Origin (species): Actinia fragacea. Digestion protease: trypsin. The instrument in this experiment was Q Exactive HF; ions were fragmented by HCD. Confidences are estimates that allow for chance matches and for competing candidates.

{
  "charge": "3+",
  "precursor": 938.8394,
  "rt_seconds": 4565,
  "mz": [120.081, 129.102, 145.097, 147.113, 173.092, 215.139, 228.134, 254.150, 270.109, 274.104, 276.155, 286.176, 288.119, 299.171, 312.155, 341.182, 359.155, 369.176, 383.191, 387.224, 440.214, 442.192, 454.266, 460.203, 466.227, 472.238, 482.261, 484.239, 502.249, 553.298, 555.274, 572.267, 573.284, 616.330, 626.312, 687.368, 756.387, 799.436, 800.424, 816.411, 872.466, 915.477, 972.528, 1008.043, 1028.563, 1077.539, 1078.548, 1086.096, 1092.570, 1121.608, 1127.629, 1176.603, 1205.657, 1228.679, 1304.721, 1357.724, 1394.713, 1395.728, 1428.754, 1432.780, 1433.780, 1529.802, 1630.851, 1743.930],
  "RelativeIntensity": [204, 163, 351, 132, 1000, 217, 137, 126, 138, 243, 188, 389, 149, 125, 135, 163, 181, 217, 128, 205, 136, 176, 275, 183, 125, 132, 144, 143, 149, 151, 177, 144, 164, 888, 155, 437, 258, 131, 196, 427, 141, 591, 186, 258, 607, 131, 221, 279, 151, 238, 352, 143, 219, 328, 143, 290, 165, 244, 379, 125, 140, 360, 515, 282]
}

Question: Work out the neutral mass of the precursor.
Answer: 2813.496 Da, from (m/z − 1.00728) × 3.

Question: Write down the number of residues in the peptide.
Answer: A total of 28 residues.

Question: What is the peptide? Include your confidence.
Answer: TAITDAAGVASLLTTAETVIVEAPKDEK
Assignment confidence: firm, 99%

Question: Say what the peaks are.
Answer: 147.113 is y1, 276.155 is y2, 616.330 is y5, 687.368 is y6, 816.411 is y7, 915.477 is y8, 1028.563 is y9, 1127.629 is y10, 1228.679 is y11, 1357.724 is y12, 1428.754 is y13, 1529.802 is y14, 1630.851 is y15, 1743.930 is y16, 872.466 is y16^2, 972.528 is y18^2, 1008.043 is y19^2, 1086.096 is y21^2, 1121.608 is y22^2, 173.092 is b2, 286.176 is b3, 387.224 is b4, 502.249 is b5, 573.284 is b6, 800.424 is b9, 129.102 is y1-H2O, 484.239 is b5-H2O, 555.274 is b6-H2O, 626.312 is b7-H2O, 145.097 is a2, 215.139 is internal IT, 228.134 is internal AGV, 270.109 is internal TDA-H2O, 288.119 is internal TDA, 299.171 is internal AAGV, 341.182 is internal PKD, 359.155 is internal TDAA

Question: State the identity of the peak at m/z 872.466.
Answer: The ion y16^2 gives the peak at m/z 872.466; it corresponds to the last 16 residues (LTTAETVIVEAPKDEK), charge 2+.

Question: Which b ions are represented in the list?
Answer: b2, b3, b4, b5, b6 and b9.

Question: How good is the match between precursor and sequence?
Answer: The theoretical m/z is 938.8376, which gives an error of +1.9 ppm.

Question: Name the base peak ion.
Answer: What appears at m/z 173.092 is b2, namely the first 2 residues (TA), charge 1+.